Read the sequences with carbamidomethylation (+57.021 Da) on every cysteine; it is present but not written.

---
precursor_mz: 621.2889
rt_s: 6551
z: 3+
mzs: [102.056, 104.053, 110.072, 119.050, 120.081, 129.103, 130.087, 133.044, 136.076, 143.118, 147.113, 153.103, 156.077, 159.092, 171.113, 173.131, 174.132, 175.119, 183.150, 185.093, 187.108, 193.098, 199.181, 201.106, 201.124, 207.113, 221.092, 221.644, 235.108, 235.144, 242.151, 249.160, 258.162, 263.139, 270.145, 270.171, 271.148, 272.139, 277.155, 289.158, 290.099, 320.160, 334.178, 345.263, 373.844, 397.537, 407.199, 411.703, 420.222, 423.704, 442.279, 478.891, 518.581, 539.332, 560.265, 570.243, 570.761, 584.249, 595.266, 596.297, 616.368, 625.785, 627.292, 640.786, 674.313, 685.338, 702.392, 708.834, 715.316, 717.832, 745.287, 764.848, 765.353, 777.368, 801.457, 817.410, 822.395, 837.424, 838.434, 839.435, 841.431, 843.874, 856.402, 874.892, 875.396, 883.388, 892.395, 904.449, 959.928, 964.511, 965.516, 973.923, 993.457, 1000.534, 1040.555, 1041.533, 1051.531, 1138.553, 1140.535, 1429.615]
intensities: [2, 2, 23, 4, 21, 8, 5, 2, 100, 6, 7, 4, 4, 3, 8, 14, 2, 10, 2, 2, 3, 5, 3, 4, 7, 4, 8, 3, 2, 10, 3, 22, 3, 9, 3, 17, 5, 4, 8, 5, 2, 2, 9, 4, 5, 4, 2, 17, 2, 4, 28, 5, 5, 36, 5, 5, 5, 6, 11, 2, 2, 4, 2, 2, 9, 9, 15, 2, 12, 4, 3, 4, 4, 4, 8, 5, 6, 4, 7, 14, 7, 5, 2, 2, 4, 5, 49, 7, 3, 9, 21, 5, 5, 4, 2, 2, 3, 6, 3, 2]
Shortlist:
#1 IGYVSSDFGNHPTSHLM | 99%
PTMs: none
Calculated mass: 1860.8465 Da
Error: -0.9 ppm
Intensity explained: 33%
Cleavages seen: 9 of 16
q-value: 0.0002
Measured neutral mass: 1860.845 Da
What each peak is:
  136.076 imm(Y)
  110.072 imm(H)
  120.081 imm(F)
  411.703 y7(2+)
  715.316 y13(2+)
  685.338 y6
  334.178 b3
  263.139 y2
  171.113 b2
  143.118 a2
  822.395 y7
  993.457 y9
  570.761 y10(2+)
  765.353 y14(2+) iso1
  764.848 y14(2+)
  153.103 b2-18
  875.396 y16(2+) iso1
  1140.535 y10
  104.053 imm(M)
  874.892 y16(2+)
  290.099 internal SSD
  1429.615 y13
  320.160 internal GYV

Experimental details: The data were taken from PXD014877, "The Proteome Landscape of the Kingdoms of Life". Conditions of this sample: organism: Gallus gallus; fraction: high-pH fraction 7. Digestion of the proteins employed trypsin. Fragment spectra were generated by HCD and measured on Q Exactive.